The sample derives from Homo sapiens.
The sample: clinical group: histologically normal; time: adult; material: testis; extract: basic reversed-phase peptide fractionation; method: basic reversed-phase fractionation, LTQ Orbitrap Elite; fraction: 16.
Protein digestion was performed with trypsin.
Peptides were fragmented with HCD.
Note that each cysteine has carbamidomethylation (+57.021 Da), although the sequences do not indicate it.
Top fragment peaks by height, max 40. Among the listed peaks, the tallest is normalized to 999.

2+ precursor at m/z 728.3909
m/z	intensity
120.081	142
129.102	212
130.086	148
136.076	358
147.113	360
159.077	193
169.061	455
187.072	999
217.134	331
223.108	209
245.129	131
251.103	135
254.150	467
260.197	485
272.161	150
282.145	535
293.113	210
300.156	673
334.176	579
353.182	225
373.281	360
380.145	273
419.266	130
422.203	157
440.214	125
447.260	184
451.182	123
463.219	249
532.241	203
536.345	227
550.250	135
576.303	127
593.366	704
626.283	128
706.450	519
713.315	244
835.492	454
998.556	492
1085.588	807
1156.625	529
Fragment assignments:
147.11 → y1 +K
260.20 → y2 +L
373.28 → y3 +I
536.35 → y4 +Y
593.37 → y5 +G
706.45 → y6 +I
835.49 → y7 +E
998.56 → y8 +Y
1085.59 → y9 +S
1156.63 → y10 +A
187.07 → b2 +EG
300.16 → b3 +L
129.10 → y1-H2O
130.09 → y1-NH3
169.06 → b2-H2O
282.15 → b3-H2O
353.18 → b4-H2O
440.21 → b5-H2O
159.08 → a2
272.16 → a3
223.11 → int. SY-CO
251.10 → int. SY
293.11 → int. YE
334.18 → int. IGY
380.15 → int. SYE
447.26 → int. IGYI
451.18 → int. ASYE
463.22 → int. YEIG
136.08 → imm(Y)
Likeliest peptide: EGLASYEIGYILK 99%
Chemical formula: C68H106N14O21
Calculated mass: 1454.7657 Da
Precursor mass error: +1.1 ppm
Intensity explained: 83%
Protein's organism: Homo sapiens
Residues whose order the peaks leave open: E1-G2